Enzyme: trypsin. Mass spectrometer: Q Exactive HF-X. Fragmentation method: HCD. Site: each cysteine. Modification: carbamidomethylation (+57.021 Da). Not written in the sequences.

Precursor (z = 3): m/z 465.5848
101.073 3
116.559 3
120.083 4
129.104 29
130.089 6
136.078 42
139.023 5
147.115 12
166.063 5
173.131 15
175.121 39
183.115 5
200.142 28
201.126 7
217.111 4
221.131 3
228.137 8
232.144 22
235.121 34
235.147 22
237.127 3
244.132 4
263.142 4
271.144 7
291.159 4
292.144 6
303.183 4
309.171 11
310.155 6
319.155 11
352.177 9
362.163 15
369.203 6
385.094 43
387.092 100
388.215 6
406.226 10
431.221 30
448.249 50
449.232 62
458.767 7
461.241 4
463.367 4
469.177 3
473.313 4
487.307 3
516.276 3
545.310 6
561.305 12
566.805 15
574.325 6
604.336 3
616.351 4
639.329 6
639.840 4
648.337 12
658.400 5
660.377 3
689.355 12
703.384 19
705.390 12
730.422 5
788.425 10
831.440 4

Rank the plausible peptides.
VYTDKVDINAEK (very high)

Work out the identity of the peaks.
147.115 = y1, 461.241 = y4, 574.325 = y5, 689.355 = y6, 788.425 = y7, 458.767 = y8^2, 516.276 = y9^2, 566.805 = y10^2, 648.337 = y11^2, 263.142 = b2, 129.104 = y1-H2O, 130.089 = y1-NH3, 639.329 = y11-H2O^2, 235.147 = a2, 136.078 = imm Y

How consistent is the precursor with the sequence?
From the calculated m/z, 465.5769, an error of +16.9 ppm follows.

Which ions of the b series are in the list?
b2.

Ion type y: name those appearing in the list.
y1, y4, y5, y6, y7, y8, y9, y10 and y11.